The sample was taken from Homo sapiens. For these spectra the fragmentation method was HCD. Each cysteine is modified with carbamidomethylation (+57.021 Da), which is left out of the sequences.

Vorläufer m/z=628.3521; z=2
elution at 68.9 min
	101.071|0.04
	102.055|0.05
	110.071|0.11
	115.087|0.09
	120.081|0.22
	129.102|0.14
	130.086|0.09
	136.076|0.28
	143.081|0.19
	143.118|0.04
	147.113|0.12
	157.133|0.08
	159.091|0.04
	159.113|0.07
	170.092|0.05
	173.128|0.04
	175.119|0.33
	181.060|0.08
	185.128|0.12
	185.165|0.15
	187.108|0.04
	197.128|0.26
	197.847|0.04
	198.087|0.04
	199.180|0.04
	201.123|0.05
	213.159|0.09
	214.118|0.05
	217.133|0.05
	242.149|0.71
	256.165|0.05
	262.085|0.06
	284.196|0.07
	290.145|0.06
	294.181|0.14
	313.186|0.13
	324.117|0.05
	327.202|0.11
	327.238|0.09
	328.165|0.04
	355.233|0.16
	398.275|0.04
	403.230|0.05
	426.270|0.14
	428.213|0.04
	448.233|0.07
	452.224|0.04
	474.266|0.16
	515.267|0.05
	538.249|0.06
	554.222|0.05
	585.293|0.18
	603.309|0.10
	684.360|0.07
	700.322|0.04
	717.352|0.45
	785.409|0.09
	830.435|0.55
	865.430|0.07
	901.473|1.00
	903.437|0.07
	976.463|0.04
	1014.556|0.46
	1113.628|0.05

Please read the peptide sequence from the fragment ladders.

The 2+ precursor ion, m/z 628.3521, has neutral mass 1254.690 Da.

From a start of water plus a proton (19.018), the y ions read from the C-terminal end:
y1 175.119: +156.101 = R
y2 290.145: +115.026 = D
y3 403.230: +113.085 = L/I
y4 474.266: +71.036 = A
y5 603.309: +129.043 = E
y6 717.352: +114.043 = N
y7 830.435: +113.083 = L/I
y8 901.473: +71.038 = A
y9 1014.556: +113.083 = L/I
y10 1113.628: +99.072 = V
The last y ion falls 142.07 short of MH+, which corresponds to a mass that would fit A + A

We read the b series from the N-terminus, starting from a proton (1.007):
b2 143.081: +142.074 = a mass that would fit A + A
b3 242.149: +99.068 = V
b4 355.233: +113.084 = L/I
b5 426.270: +71.037 = A

Sequence with mass gaps: (142.074 Da)VLALNEALDR. Each L may be isoleucine.

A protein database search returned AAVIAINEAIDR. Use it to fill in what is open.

AA accounts for the 142.074 gap (calc. 142.074).
The peptide's calculated mass is 1254.693 Da.

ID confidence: confident, 99%
Peak identities: {"175.119": "y1", "290.145": "y2", "403.230": "y3", "474.266": "y4", "603.309": "y5", "717.352": "y6", "830.435": "y7", "901.473": "y8", "1014.556": "y9", "1113.628": "y10", "143.081": "b2", "242.149": "b3", "355.233": "b4", "426.270": "b5", "585.293": "y5-H2O", "700.322": "y6-NH3", "115.087": "a2", "327.238": "a4", "398.275": "a5", "157.133": "int IA-CO", "185.128": "int IA", "185.165": "int VI-CO", "213.159": "int VI", "284.196": "int AVI", "428.213": "int AINE", "102.055": "imm E"}